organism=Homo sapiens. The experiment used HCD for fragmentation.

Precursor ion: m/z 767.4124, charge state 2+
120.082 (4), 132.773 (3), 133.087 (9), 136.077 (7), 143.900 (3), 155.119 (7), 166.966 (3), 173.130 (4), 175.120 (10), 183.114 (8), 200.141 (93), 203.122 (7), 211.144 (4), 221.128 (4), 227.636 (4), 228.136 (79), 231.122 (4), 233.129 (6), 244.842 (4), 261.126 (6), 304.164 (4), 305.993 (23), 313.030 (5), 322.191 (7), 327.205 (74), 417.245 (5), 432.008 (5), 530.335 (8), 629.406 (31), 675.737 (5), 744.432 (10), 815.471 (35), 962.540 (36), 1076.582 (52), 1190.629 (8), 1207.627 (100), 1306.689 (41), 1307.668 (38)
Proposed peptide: NLVMNFADVLLER
Confidence in the match: firm
Monoisotopic mass: 1532.8021 Da | Share of listed intensity explained: 77% | Backbone bonds with an ion: 11 of 12 | Source protein: PiggyBac transposable element-derived protein 1 (PGBD1, Q96JS3) | Protein's organism: Homo sapiens | Stretches of unproven order: N1-L2
Peak annotations: 1207.63 is y10; 200.14 is a2; 228.14 is b2; 327.21 is b3; 1076.58 is y9; 1306.69 is y11; 962.54 is y8; 815.47 is y7; 629.41 is y5; 175.12 is y1; 744.43 is y6; 530.34 is y4; 417.25 is y3; 120.08 is immonium F; 304.16 is y2